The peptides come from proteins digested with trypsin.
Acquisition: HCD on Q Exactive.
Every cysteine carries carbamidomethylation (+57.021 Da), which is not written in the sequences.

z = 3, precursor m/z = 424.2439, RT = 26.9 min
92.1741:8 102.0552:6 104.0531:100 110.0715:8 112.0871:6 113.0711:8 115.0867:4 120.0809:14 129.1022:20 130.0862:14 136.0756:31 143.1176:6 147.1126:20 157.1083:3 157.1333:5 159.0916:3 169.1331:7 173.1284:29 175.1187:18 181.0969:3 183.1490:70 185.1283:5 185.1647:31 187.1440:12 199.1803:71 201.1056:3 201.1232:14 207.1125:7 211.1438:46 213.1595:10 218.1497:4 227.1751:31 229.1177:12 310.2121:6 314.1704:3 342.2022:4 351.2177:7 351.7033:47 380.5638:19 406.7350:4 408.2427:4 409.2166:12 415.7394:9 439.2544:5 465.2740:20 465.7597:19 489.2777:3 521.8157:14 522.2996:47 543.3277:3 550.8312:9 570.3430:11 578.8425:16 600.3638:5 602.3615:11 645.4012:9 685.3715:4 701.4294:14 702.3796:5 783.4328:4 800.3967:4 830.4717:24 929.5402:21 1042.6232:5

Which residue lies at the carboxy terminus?
That is lysine (K).

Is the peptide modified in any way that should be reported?
No, none.

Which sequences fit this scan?
MPLVEVIRGEK (0.99)

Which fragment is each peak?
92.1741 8 n/a
102.0552 6 immonium E
104.0531 100 immonium M
110.0715 8 n/a
112.0871 6 immonium R-NH3
113.0711 8 n/a
115.0867 4 n/a
120.0809 14 n/a
129.1022 20 y1-H2O
130.0862 14 y1-NH3
136.0756 31 n/a
143.1176 6 n/a
147.1126 20 y1
157.1083 3 n/a
157.1333 5 n/a
159.0916 3 n/a
169.1331 7 n/a
173.1284 29 n/a
175.1187 18 n/a
181.0969 3 n/a
183.1490 70 n/a
185.1283 5 n/a
185.1647 31 n/a
187.1440 12 n/a
199.1803 71 n/a
201.1056 3 a2
201.1232 14 n/a
207.1125 7 n/a
211.1438 46 n/a
213.1595 10 n/a
218.1497 4 n/a
227.1751 31 n/a
229.1177 12 n/a
310.2121 6 PLV internal
314.1704 3 n/a
342.2022 4 LVE internal
351.2177 7 y6(2+)
351.7033 47 n/a
380.5638 19 y10(3+)
406.7350 4 y7-H2O(2+)
408.2427 4 n/a
409.2166 12 n/a
415.7394 9 y7(2+)
439.2544 5 PLVE internal
465.2740 20 y8(2+)
465.7597 19 n/a
489.2777 3 y4
521.8157 14 y9(2+)
522.2996 47 n/a
543.3277 3 n/a
550.8312 9 n/a
570.3430 11 y10(2+)
578.8425 16 n/a
600.3638 5 n/a
602.3615 11 y5
645.4012 9 n/a
685.3715 4 n/a
701.4294 14 y6
702.3796 5 n/a
783.4328 4 n/a
800.3967 4 n/a
830.4717 24 y7
929.5402 21 y8
1042.6232 5 y9